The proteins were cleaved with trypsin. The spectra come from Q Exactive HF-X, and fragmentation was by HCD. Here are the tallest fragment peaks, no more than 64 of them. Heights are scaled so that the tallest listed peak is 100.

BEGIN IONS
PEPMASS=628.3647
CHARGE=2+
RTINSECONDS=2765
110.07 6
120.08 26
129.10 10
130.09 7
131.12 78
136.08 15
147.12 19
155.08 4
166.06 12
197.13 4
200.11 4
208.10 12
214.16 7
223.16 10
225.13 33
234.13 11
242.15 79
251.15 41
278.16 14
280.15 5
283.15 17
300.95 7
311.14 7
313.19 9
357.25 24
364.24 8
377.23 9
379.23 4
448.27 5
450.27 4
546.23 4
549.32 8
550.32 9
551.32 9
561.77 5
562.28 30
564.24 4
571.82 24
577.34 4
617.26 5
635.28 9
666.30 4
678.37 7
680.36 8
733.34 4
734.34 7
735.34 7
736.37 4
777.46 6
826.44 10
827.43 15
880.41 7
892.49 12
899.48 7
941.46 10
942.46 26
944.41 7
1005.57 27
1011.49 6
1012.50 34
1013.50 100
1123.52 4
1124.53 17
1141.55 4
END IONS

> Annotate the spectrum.
251.15 b2+, 1005.57 y9+, 571.82 y10++, 357.25 y3+, 147.12 y1+, 136.08 imm. Y, 892.49 y8+, 129.10 y1-H2O+, 223.16 a2+, 364.24 b3+, 899.48 b8+, 130.09 y1-NH3+, 110.07 imm. H, 777.46 y7+, 577.34 y5+

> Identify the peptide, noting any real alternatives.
{"LHLDSIGYPIK": "confident, 99%"}
Likely co-fragmented peptide: LQADFETAVMK/2 at m/z 626.83, with 242.15 b2+, 278.16 y2+, 313.19 b3+, 377.23 y3+, 448.27 y4+, 549.32 y5+, 1011.49 y9+